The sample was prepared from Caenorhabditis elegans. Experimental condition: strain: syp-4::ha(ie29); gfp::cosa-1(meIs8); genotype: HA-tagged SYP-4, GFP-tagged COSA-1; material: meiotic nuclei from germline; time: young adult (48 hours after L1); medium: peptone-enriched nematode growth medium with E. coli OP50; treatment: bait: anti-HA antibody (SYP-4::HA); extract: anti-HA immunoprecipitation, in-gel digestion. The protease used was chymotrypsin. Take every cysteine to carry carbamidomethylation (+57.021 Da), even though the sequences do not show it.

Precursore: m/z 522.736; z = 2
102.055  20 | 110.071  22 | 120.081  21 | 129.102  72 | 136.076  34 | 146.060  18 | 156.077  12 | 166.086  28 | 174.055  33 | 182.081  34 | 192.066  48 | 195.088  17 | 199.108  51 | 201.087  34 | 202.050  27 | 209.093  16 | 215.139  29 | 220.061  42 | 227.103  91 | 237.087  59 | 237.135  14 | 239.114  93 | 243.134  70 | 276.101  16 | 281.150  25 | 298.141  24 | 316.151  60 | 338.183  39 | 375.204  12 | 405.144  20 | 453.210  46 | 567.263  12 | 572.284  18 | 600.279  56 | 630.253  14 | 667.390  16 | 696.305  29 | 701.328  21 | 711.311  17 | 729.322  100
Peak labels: 102.055 (imm(E)), 110.071 (imm(H)), 120.081 (imm(F)), 201.087 (y2-H2O), 239.114 (b2), 298.141 (y3-H2O), 316.151 (y3), 338.183 (b3), 453.210 (b4), 572.284 (a5), 600.279 (b5), 701.328 (a6), 711.311 (b6-H2O), 729.322 (b6)
Putative peptide: THVDFEPEA (99%)
Molecular formula: C46H65N11O17
Calculated mass: 1043.4560 Da
Explained intensity: 40%
Backbone bonds with an ion: 5 of 8
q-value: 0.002
Residues the ladder does not order: T1-H2, P7-A9